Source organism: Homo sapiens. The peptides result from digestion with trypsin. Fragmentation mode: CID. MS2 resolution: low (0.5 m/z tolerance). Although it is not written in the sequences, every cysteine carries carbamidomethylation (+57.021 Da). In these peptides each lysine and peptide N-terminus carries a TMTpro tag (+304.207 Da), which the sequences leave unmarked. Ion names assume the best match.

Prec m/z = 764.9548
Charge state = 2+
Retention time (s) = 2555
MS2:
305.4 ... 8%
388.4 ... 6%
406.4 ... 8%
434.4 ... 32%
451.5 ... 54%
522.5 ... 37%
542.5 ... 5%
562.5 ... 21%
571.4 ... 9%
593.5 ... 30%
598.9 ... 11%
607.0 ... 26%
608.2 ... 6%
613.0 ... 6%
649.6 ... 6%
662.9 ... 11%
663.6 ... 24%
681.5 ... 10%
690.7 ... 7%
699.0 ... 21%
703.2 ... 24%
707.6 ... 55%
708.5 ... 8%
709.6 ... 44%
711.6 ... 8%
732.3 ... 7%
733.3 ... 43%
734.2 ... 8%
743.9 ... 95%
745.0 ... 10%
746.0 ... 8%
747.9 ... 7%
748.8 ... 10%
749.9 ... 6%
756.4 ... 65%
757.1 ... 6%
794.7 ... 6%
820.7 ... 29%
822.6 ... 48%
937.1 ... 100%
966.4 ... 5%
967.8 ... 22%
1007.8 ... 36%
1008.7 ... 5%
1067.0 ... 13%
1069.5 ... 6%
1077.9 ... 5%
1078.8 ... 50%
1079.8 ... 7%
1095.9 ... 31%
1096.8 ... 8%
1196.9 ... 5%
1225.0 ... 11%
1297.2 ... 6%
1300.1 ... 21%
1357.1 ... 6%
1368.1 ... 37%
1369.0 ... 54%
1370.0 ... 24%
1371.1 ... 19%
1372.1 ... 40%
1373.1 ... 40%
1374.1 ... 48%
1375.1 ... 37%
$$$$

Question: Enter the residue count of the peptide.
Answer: Peptide length = 7 residues.

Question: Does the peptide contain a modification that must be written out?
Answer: No reportable modification.

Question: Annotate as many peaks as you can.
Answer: a1 406.4, b1 434.4, y1 451.5, b2 562.5, a3 681.5, y3-NH3 690.7, y3 707.6, y3 isotope 708.5, b3 709.6, parent-H2O^2+ 756.4, a4 794.7, y4 820.7, b4 822.6, y5 967.8, b6 1078.8, b6 isotope 1079.8, y6 1095.9, y6 isotope 1096.8

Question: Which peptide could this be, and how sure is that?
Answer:
1. EQFLQQK - 95%

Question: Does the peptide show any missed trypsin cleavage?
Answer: No missed sites.